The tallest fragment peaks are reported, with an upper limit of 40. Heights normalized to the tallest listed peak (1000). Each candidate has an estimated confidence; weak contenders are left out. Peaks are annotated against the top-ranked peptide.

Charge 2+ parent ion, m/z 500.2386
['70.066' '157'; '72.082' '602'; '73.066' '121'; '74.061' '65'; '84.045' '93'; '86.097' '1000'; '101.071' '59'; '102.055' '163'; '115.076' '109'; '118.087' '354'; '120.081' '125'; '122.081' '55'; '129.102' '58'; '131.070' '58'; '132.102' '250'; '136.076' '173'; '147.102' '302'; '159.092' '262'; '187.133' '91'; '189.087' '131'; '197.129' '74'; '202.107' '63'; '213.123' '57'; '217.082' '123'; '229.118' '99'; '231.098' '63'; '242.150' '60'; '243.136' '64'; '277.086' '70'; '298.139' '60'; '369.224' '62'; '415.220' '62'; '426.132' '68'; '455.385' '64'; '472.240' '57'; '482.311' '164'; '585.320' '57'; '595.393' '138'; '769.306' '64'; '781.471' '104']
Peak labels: immonium V at 72.082 | immonium E-H2O at 84.045 | immonium L/I at 86.097 | immonium E at 102.055 | y1 at 118.087 | immonium Y at 136.076 | b6 at 769.306
Ranked matches:
1. YESLM(+15.99)EIV (0.85)
2. another sequence or form (0.15)
Modified residues: oxidation on M5 | Formula: C44H70N8O16S | Theoretical neutral mass: 998.4630 Da | Error: -0.4 ppm | Backbone bonds with an ion: 2 of 7 | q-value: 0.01 | Taxon: Homo sapiens | Observed mass: 998.463 Da

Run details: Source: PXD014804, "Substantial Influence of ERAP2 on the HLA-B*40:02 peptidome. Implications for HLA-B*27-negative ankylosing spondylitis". The sample comes from Homo sapiens. Conditions of this sample: strain: HMy2.C1R transfected with HLA-B*40:02; material: B lymphoblastoid cells; extract: HLA class I-bound peptides (W6/32 immunoaffinity, acid elution). Keep in mind that nobody digested this sample with a protease before measuring it. Instrument: Q Exactive (fragmentation by HCD).